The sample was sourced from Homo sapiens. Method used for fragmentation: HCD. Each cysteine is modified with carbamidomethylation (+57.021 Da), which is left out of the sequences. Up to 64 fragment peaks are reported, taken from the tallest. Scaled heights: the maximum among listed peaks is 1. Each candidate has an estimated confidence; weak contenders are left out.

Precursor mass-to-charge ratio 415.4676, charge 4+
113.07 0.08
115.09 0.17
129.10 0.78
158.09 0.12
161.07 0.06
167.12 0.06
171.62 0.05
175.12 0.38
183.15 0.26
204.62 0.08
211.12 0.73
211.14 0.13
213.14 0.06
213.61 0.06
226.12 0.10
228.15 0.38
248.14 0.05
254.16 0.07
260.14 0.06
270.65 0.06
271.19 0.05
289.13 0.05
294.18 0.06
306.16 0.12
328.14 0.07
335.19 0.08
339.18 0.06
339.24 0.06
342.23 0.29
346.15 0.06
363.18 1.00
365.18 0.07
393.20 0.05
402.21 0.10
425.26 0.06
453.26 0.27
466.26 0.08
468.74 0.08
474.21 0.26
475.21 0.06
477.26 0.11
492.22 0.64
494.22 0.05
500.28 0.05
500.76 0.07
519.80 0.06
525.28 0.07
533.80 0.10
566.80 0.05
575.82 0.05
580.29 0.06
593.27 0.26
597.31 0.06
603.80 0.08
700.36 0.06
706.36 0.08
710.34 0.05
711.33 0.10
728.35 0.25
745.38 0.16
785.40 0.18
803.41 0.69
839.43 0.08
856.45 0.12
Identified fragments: y1 +R (175.12), y2 +M (306.16), y3 +G (363.18), y4 +E (492.22), y5 +T (593.27), y6 +L (706.36), y7 +P (803.41), y7 2+ (402.21), y8 2+ +K (466.26), y11 2+ +SGM (603.80), b2 +AR (228.15), b4 +PQ (453.26), b5 2+ +S (270.65), b6 +G (597.31), b7 +M (728.35), b8 +K (856.45), b9 2+ +P (477.26), b10 2+ +L (533.80), y1-NH3 (158.09), y2-NH3 (289.13), y3-NH3 (346.15), y4-H2O (474.21), y7-H2O (785.40), y7-H2O 2+ (393.20), b2-NH3 (211.12), b6-NH3 (580.29), b7-H2O (710.34), b7-NH3 (711.33), b8-NH3 (839.43), b9-NH3 2+ (468.74), b10-NH3 2+ (525.28), a4 (425.26), a7 (700.36), internal PL-CO (183.15), internal PL (211.14), internal PQ (226.12), internal RP (254.16), internal MK (260.14), internal KPL (339.24)
Top hit: ARPQSGMKPLTEGMR, 99%
Calculated mass: 1657.8392 Da | Explained intensity: 74% | Protein: Diphthine methyltransferase (DPH7, Q9BTV6) | Species: Homo sapiens | Residues the ladder does not order: A1-R2, P3-Q4